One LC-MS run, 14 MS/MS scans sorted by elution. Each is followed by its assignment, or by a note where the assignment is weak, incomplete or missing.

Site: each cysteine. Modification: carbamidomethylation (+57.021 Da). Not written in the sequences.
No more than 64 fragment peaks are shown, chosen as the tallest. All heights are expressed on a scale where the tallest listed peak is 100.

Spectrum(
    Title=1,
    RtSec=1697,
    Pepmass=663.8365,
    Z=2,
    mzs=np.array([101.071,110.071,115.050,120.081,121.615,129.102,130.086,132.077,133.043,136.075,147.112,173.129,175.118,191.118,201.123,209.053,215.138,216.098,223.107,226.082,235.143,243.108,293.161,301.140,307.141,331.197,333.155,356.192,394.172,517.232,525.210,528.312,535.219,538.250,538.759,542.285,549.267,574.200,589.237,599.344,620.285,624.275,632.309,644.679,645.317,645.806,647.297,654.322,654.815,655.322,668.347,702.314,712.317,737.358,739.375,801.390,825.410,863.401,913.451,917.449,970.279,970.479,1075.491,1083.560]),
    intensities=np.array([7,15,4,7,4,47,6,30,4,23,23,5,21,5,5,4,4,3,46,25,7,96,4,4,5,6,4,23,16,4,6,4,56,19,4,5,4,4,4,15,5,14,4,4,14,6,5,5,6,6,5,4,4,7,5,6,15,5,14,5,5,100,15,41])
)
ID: NQIGSSAMAYKR at M+1 [more likely than not]
Fragment ions:
175.118: y(1)
668.347: y(5)
913.451: y(8)
970.479: y(9)
1083.560: y(10)
542.285: y(10)++
243.108: b(2)
356.192: b(3)
226.082: b(2)-NH3
654.322: parent-H2O++
654.815: parent-NH3++
101.071: Imm-Q
136.075: Imm-Y
655.322: parent-NH3++ M+1

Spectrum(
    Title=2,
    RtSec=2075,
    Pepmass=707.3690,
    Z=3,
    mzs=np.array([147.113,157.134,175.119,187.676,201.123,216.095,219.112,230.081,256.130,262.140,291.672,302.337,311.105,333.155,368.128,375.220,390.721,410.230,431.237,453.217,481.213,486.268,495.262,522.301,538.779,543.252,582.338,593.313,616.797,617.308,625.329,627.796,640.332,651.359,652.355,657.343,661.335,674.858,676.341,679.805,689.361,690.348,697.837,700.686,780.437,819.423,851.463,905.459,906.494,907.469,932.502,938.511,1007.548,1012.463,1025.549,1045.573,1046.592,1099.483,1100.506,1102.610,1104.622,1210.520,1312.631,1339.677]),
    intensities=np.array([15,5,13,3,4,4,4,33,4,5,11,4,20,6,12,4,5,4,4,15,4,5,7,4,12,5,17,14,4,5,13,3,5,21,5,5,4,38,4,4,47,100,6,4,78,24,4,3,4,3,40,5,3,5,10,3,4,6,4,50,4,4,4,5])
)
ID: RPAAPSAPASTSSSAPTPAAPAR at M+1 [highly likely]
Elemental formula: C89H147N29O31; Bond coverage: 9 of 22
Fragment ions:
175.119: y(1)
582.338: y(6)
291.672: y(6)++
780.437: y(8)
390.721: y(8)++
851.463: y(9)
938.511: y(10)
1025.549: y(11)
651.359: b(7)
410.230: b(9)++
906.494: b(10)
1339.677: b(15)
495.262: b(11)-H2O++
538.779: b(12)-H2O++
661.335: b(15)-H2O++
256.130: internal APS

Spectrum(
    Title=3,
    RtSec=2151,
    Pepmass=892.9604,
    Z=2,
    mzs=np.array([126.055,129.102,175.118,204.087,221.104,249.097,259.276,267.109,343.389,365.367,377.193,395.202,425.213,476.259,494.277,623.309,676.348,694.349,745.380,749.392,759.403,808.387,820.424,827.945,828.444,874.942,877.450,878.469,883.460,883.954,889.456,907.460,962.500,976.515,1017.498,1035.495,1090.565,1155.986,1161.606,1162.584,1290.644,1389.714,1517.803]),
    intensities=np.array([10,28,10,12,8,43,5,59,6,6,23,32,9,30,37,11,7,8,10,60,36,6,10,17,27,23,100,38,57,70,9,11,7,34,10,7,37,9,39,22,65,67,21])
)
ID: EHKVEANVGAPQVSYR at M+1 [almost certain]
Elemental formula: C77H122N24O25; Bond coverage: 12 of 15
Fragment ions:
175.118: y(1)
425.213: y(3)
749.392: y(6)
820.424: y(7)
877.450: y(8)
976.515: y(9)
1090.565: y(10)
1161.606: y(11)
1290.644: y(12)
1389.714: y(13)
1517.803: y(14)
759.403: y(14)++
827.945: y(15)++
267.109: b(2)
395.202: b(3)
494.277: b(4)
623.309: b(5)
694.349: b(6)
808.387: b(7)
907.460: b(8)
249.097: b(2)-H2O
377.193: b(3)-H2O
476.259: b(4)-H2O
676.348: b(6)-H2O
889.456: b(8)-H2O
1017.498: b(10)-H2O
883.460: parent-H2O++
883.954: parent-NH3++
828.444: y(15)++ M+1

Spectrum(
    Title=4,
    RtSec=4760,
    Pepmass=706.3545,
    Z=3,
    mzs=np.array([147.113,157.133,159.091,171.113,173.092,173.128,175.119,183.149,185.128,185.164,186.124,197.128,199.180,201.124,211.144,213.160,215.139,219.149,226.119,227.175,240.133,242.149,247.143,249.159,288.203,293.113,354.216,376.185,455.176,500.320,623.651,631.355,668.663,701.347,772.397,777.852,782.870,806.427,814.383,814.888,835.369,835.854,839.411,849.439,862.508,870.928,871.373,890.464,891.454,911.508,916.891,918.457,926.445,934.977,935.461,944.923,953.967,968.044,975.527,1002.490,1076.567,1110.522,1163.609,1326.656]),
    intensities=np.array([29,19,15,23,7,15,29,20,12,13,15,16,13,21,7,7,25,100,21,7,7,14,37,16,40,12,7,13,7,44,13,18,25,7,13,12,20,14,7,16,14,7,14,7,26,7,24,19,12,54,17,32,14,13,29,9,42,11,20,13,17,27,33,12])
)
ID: FVEIDDAYSTGSSIMPQKK at M+1 [highly likely]
Elemental formula: C93H146N22O32S; Bond coverage: 10 of 18
Fragment ions:
147.113: y(1)
500.320: y(4)
631.355: y(5)
975.527: y(9)
1076.567: y(10)
1163.609: y(11)
1326.656: y(12)
814.383: y(15)++
870.928: y(16)++
935.461: y(17)++
247.143: b(2)
376.185: b(3)
242.149: y(4)-NH3++
926.445: y(17)-H2O++
219.149: a(2)
814.888: y(15)++ M+1

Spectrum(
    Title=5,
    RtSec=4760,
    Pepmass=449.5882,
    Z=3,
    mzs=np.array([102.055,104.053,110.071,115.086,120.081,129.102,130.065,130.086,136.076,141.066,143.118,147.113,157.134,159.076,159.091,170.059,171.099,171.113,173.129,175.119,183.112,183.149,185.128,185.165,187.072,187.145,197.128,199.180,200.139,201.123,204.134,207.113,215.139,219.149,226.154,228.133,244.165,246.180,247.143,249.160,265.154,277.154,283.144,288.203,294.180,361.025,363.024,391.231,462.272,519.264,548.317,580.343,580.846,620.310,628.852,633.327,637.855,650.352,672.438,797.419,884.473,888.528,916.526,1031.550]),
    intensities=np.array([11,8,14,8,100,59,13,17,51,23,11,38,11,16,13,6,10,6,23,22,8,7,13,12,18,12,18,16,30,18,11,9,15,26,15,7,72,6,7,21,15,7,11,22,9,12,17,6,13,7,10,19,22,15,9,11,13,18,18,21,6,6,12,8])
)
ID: ADTIRDVIAFPK at M+1 [almost certain]
Elemental formula: C61H100N16O18; Bond coverage: 6 of 11
Fragment ions:
147.113: y(1)
244.165: y(2)
391.231: y(3)
462.272: y(4)
580.343: y(10)++
637.855: y(11)++
187.072: b(2)
884.473: b(8)
129.102: y(1)-H2O
130.086: y(1)-NH3
226.154: y(2)-H2O
628.852: y(11)-H2O++
159.076: a(2)
120.081: Imm-F
580.846: y(10)++ M+1

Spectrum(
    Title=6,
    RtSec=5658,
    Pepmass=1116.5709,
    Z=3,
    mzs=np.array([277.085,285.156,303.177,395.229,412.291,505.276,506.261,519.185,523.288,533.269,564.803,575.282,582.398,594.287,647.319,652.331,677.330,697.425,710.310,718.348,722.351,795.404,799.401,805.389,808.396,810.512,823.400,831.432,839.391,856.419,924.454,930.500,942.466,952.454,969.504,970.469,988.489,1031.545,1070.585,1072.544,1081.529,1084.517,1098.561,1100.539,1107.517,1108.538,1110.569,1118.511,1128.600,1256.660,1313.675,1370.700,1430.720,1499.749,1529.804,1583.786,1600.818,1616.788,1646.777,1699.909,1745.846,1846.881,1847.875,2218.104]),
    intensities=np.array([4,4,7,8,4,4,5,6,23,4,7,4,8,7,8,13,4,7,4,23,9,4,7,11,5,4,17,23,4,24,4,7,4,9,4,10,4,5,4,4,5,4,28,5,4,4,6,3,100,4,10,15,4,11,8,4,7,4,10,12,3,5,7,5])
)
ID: GKIIGIDLGTTNSCVAVM[+15.9949]EGGQPTVIANTEGAR at M+2 [almost certain]
Elemental formula: C139H237N41O50S2; Bond coverage: 20 of 32
Fragment ions:
303.177: y(3)
533.269: y(5)
647.319: y(6)
718.348: y(7)
831.432: y(8)
930.500: y(9)
1031.545: y(10)
1128.600: y(11)
564.803: y(11)++
1256.660: y(12)
1313.675: y(13)
1370.700: y(14)
1499.749: y(15)
1646.777: y(16)
1745.846: y(17)
412.291: b(4)
582.398: b(6)
697.425: b(7)
810.512: b(8)
1430.720: b(14)
1529.804: b(15)
1600.818: b(16)
1699.909: b(17)
988.489: b(19)++
2218.104: b(22)
1100.539: b(22)-H2O++
277.085: internal M[+15.9949]E

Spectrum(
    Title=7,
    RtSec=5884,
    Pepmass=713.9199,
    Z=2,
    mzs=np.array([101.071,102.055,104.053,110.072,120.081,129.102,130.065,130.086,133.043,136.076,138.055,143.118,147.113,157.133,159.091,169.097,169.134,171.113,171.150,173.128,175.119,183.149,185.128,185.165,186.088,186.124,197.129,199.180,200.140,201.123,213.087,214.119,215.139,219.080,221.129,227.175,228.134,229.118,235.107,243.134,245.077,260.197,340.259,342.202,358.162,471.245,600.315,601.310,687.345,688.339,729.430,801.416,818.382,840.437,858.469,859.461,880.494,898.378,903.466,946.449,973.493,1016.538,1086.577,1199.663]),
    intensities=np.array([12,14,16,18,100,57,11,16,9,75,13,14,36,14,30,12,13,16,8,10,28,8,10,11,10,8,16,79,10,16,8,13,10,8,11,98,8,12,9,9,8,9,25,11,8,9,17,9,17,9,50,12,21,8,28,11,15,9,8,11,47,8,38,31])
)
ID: IIILDEPTAALTR at M+1 [almost certain]
Elemental formula: C64H112N16O20; Bond coverage: 6 of 12
Fragment ions:
175.119: y(1)
729.430: y(7)
858.469: y(8)
973.493: y(9)
1086.577: y(10)
1199.663: y(11)
227.175: b(2)
340.259: b(3)
199.180: a(2)
342.202: internal ILD
358.162: internal LDE
471.245: internal ILDE
102.055: Imm-E

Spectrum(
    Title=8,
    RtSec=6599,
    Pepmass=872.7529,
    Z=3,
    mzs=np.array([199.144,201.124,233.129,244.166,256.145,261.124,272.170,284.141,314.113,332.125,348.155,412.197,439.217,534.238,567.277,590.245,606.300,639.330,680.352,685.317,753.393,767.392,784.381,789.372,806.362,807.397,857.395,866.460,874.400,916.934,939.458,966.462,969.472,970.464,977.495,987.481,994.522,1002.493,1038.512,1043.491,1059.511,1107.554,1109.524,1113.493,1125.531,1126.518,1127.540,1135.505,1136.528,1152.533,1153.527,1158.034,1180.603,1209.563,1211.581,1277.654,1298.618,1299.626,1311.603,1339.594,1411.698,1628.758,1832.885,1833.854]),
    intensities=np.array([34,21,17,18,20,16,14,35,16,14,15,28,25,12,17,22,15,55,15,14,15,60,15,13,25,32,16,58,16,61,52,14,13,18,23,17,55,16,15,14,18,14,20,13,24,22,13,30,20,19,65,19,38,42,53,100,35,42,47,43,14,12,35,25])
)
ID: unknown

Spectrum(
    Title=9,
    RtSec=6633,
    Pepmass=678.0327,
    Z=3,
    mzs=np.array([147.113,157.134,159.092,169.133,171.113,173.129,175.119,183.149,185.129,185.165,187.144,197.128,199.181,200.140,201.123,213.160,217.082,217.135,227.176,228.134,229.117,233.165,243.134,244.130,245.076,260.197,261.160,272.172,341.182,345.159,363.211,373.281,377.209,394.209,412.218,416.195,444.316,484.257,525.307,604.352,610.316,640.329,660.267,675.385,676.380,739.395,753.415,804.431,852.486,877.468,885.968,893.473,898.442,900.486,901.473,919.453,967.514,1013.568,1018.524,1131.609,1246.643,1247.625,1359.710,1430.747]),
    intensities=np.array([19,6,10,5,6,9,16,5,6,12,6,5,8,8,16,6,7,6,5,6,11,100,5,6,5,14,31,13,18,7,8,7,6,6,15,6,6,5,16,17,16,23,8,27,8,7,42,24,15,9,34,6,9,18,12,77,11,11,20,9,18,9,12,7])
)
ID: FLPDKAIDLVDEACALIK at M+1 [almost certain]
Elemental formula: C92H151N21O28S; Bond coverage: 14 of 17
Fragment ions:
147.113: y(1)
260.197: y(2)
373.281: y(3)
187.144: y(3)++
444.316: y(4)
604.352: y(5)
675.385: y(6)
804.431: y(7)
919.453: y(8)
1018.524: y(9)
1131.609: y(10)
1246.643: y(11)
1359.710: y(12)
1430.747: y(13)
885.968: y(16)++
261.160: b(2)
900.486: b(8)
1013.568: b(9)
394.209: y(7)-NH3++
877.468: y(16)-NH3++
233.165: a(2)
157.134: internal AI-CO
185.129: internal AI
185.165: internal LV-CO
199.181: internal LI-CO
200.140: internal KA
201.123: internal ID-CO
213.160: internal LV
217.082: internal DE-CO
227.176: internal LI
229.117: internal ID
244.130: internal DK
245.076: internal DE
341.182: internal PDK
345.159: internal CAL
412.218: internal PDKA
416.195: internal ACAL
525.307: internal PDKAI
640.329: internal PDKAID

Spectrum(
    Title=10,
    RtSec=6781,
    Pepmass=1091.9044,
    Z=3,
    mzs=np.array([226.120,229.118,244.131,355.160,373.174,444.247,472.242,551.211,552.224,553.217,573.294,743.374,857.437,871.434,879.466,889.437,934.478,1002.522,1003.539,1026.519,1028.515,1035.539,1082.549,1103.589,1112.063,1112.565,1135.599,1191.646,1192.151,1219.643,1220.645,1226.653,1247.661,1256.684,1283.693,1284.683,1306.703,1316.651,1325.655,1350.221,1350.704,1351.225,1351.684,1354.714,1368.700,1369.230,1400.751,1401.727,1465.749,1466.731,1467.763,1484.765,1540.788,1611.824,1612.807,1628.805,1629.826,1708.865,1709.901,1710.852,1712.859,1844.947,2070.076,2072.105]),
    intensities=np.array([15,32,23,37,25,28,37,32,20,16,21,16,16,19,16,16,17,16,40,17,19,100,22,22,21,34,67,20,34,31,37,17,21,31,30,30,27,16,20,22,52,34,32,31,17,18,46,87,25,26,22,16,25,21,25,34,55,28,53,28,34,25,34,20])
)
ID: DLSGVTSTQISLPFITAGEAGPLHLEM[+15.9949]TLTR at M+2 [almost certain]
Elemental formula: C143H235N37O48S; Bond coverage: 15 of 30
Fragment ions:
879.466: y(7)
1226.653: y(10)
1283.693: y(11)
1354.714: y(12)
1540.788: y(14)
1611.824: y(15)
1712.859: y(16)
2070.076: y(19)
1035.539: y(19)++
1135.599: y(21)++
1192.151: y(22)++
1306.703: y(24)++
1350.221: y(25)++
1400.751: y(26)++
229.118: b(2)
373.174: b(4)
472.242: b(5)
573.294: b(6)
889.437: b(9)
1002.522: b(10)
1112.565: y(9)-NH3
1465.749: y(13)-H2O
1466.731: y(13)-NH3
1003.539: y(19)-CH4SO++
1026.519: y(19)-H2O++
1247.661: y(23)-NH3++
355.160: b(4)-H2O
743.374: b(8)-H2O
871.434: b(9)-H2O
444.247: a(5)
226.120: internal AGP
244.131: internal SGV

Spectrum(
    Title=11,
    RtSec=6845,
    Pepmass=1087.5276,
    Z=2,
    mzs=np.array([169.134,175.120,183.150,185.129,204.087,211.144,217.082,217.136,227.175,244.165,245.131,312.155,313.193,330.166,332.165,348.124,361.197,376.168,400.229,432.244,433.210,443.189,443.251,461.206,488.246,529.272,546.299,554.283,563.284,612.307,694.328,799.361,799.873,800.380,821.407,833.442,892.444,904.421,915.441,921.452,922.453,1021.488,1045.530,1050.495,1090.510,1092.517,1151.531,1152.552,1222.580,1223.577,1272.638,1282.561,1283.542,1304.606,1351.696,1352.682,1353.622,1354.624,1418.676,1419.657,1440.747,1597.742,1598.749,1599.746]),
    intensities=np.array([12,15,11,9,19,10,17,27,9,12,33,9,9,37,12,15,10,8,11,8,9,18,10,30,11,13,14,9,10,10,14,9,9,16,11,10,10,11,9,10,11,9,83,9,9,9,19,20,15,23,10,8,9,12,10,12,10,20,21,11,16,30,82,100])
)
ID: LMSELPFMATENIMMDAVK at M+3 [almost certain]
Elemental formula: C94H155N21O29S4; Bond coverage: 12 of 18
Fragment ions:
432.244: y(4)
563.284: y(5)
694.328: y(6)
921.452: y(8)
1050.495: y(9)
1151.531: y(10)
1222.580: y(11)
1353.622: y(12)
1597.742: y(14)
245.131: b(2)
332.165: b(3)
461.206: b(4)
904.421: y(8)-NH3
443.189: b(4)-H2O
217.136: a(2)
433.210: a(4)
312.155: internal SEL-H2O
330.166: internal SEL
348.124: internal MSE
376.168: internal PFM
922.453: y(8) M+1
1223.577: y(11) M+1
1354.624: y(12) M+1
1598.749: y(14) M+1
1599.746: y(14) M+2

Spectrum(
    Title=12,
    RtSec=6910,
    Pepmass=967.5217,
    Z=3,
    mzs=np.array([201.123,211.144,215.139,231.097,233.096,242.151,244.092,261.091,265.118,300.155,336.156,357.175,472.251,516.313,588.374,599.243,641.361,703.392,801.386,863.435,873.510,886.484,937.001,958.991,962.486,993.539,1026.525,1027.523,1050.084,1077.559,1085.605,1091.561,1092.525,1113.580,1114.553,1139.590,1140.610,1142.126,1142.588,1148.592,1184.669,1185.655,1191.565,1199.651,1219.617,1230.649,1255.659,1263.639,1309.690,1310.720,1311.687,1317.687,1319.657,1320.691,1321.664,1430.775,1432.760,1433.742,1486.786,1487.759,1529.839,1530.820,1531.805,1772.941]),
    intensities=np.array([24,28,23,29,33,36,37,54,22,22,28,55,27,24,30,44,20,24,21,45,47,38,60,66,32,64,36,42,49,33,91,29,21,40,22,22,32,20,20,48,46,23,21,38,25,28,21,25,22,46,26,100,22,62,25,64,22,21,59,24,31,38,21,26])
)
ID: EMLQDIAILTGGQVISDELGLDLKEAK at M+1 [almost certain]
Elemental formula: C126H215N31O44S; Bond coverage: 15 of 26
Fragment ions:
588.374: y(5)
703.392: y(6)
873.510: y(8)
1230.649: y(11)
1317.687: y(12)
1430.775: y(13)
1529.839: y(14)
886.484: y(17)++
937.001: y(18)++
993.539: y(19)++
1050.084: y(20)++
1085.605: y(21)++
1142.126: y(22)++
1199.651: y(23)++
261.091: b(2)
801.386: b(7)
201.123: y(2)-NH3
599.243: b(5)-H2O
233.096: a(2)
300.155: internal DIA
357.175: internal LQD

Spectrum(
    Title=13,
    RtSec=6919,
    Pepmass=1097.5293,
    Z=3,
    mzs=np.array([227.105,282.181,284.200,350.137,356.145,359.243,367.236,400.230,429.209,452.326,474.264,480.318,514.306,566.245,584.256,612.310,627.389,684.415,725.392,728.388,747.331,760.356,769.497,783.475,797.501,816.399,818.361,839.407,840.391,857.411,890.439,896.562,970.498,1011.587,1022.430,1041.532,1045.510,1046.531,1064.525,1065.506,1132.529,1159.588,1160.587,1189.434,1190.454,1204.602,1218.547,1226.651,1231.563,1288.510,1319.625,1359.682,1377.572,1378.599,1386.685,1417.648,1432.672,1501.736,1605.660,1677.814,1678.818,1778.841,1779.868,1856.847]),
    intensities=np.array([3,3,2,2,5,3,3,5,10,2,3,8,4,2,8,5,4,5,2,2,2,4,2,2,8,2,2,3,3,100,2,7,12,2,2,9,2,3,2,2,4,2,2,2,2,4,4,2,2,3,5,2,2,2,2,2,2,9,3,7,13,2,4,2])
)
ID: ALEDPAGPWGDKIMELM[+15.9949]DAVDEYIPDPQR at M+3 [less likely] or ALEDPAGPWGDKIM[+15.9949]ELMDAVDEYIPDPQR at M+3 [less likely] or ALEDPAGPW[+15.9949]GDKIMELMDAVDEYIPDPQR at M+3 [less likely]
Fragment ions for the first candidate:
400.230: y(3)
612.310: y(5)
725.392: y(6)
1132.529: y(9)
1417.648: y(12)

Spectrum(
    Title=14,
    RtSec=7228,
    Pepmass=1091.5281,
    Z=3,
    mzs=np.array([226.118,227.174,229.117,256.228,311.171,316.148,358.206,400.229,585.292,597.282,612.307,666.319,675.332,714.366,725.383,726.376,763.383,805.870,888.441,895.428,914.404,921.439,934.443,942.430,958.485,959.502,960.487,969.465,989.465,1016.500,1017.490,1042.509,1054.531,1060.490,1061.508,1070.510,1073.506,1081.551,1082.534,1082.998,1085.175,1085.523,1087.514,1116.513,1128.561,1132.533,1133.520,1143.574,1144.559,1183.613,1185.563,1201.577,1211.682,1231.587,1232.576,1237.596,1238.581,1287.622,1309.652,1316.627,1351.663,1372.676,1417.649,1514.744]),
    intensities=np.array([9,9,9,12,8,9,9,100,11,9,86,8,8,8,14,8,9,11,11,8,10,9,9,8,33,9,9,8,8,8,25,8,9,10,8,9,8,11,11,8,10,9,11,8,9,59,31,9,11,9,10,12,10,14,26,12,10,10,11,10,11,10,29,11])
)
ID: ALEDPAGPWGDKIMELMN[+0.9840]AVDEYIPDPQR at M+1 [more likely than not] or ALEDPAGPWGDKIMELMNAVDEYIPDPQR at M+2 [less likely]
Fragment ions for the first candidate:
400.229: y(3)
612.307: y(5)
725.383: y(6)
888.441: y(7)
1017.490: y(8)
1132.533: y(9)
1231.587: y(10)
1417.649: y(12)
597.282: b(6)
1237.596: b(12)
805.870: b(15)++
1070.510: b(20)++
1073.506: y(18)-NH3++
1061.508: b(20)-H2O++
1085.175: parent-H2O+++
1085.523: parent-NH3+++
226.118: internal PQ

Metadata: Digestion protease: trypsin.